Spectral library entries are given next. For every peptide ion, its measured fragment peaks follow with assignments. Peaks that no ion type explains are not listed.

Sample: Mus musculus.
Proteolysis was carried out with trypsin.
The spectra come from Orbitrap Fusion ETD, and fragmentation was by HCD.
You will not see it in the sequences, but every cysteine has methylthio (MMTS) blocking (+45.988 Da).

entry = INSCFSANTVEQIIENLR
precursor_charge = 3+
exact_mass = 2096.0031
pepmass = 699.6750
#m/z	INTENSITY %	Ion
120.0807	28.9	Imm-F
159.0778	4.4	int. SA
173.1287	7.5	int. TV-CO
175.1189	23.5	y1+
183.1123	7.1	int. TV-H2O
198.0883	5.1	int. NT-H2O
200.1400	7.2	a2+
201.1231	13.8	int. TV
211.1072	5.5	b2-NH3+
216.0981	4.2	int. NT
228.1344	17.5	b2+
229.1183	5.6	int. VE
240.0982	10.8	int. EQ-H2O
242.1503	6.4	int. QI
244.0926	4.2	int. EN
258.1101	5.0	int. EQ
288.2032	7.1	y2+
315.1644	5.2	b3+
357.1757	4.6	int. VEQ
385.2208	5.0	y3-NH3+
402.2479	21.5	y3+
514.2668	5.2	y4-NH3+
531.2905	51.4	y4+
644.3752	100.0	y5+
752.2712	5.6	b7-NH3+
757.4594	54.5	y6+
867.5043	6.6	y7-H2O+
868.4901	15.9	y7-NH3+
885.5141	50.0	y7+
966.3843	6.5	b9-H2O+
967.3746	5.6	b9-NH3+
984.3835	7.4	b9+
996.5463	9.9	y8-H2O+
997.5558	10.3	y8-H2O+ isotope
1014.5634	79.6	y8+
1113.6343	10.6	y9+
1114.6279	13.2	y9+ isotope
1196.6497	12.1	y10-H2O+
Assignment confidence: 99%

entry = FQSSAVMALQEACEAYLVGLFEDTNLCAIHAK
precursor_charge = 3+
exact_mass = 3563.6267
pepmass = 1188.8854
#m/z	INTENSITY %	Ion
120.0806	67.3	Imm-F
136.0755	24.9	Imm-Y
209.1034	10.1	int. HA
218.1502	8.2	y2+
228.0982	12.5	int. SSA-H2O
242.1498	6.1	int. LQ
246.1083	10.8	int. SSA
258.1090	7.9	int. QE
259.1081	18.2	b2-NH3+
276.1344	58.9	b2+
279.0464	8.7	int. CE
302.1520	8.0	int. AVM
322.1878	6.2	int. AIH
329.1470	7.9	int. QEA
345.1750	13.8	int. SSAV
350.0842	16.8	int. EAC
355.2090	47.7	y3+
363.1668	14.9	b3+
421.1218	6.0	int. ACEA
432.1885	5.5	b4-H2O+
468.2938	14.6	y4+
503.2269	12.8	b5-H2O+
521.2355	12.9	b5+
539.3307	38.8	y5+
592.3097	8.1	a6+
602.2921	12.9	b6-H2O+
620.3053	19.1	b6+
688.3284	23.6	y6+
751.3428	10.9	b7+
789.3784	6.8	y14++
801.4098	12.2	y7+
822.3862	13.0	b8+
915.4558	12.2	y8+
917.4507	9.8	b9-H2O+
935.4678	11.8	b9+
1016.5035	25.2	y9+
1063.5244	5.7	b10+
1131.5299	27.3	y10+
1260.5745	33.4	y11+
1263.5941	8.5	b12+
1407.6412	53.5	y12+
1520.7295	15.9	y13+
1560.7319	5.7	y14-NH3+
1577.7477	84.4	y14+
1578.7502	100.0	y14+ isotope
1612.6859	5.4	b15+
1676.8182	33.3	y15+
1677.8184	39.5	y15+ isotope
1789.9022	14.1	y16+
1952.9489	8.8	y17+
Assignment confidence: 99%

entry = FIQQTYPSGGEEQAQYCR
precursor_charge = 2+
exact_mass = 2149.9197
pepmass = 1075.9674
#m/z	INTENSITY %	Ion
120.0807	4.8	Imm-F
136.0756	3.5	Imm-Y
175.1188	7.4	y1+
230.1141	2.5	int. QT
233.1652	11.0	a2+
242.1505	5.2	int. IQ
257.1246	8.7	int. QQ
261.1598	5.9	b2+
324.1169	3.5	y2+
340.1615	6.9	int. QQT-H2O
358.1750	4.0	int. QQT
370.2090	2.8	int. IQQ
389.2185	10.4	b3+
487.1822	3.7	y3+
517.2779	3.6	b4+
600.3178	8.6	b5-H2O+
615.2377	3.6	y4+
618.3230	7.5	b5+
685.7795	4.8	y12++
686.2817	6.7	y5+
763.3776	3.6	b6-H2O+
814.3399	4.5	y6+
860.4242	3.3	b7-H2O+
943.3842	5.1	y7+
1129.4489	5.2	y9+
1186.4688	7.9	y10+
1273.5005	5.8	y11+
1352.5449	5.2	y12-H2O+
1370.5513	100.0	y12+
1515.6095	2.6	y13-H2O+
1533.6212	20.4	y13+
1634.6616	12.2	y14+
1745.7045	3.0	y15-NH3+
1762.7484	4.7	y15+
Assignment confidence: 99%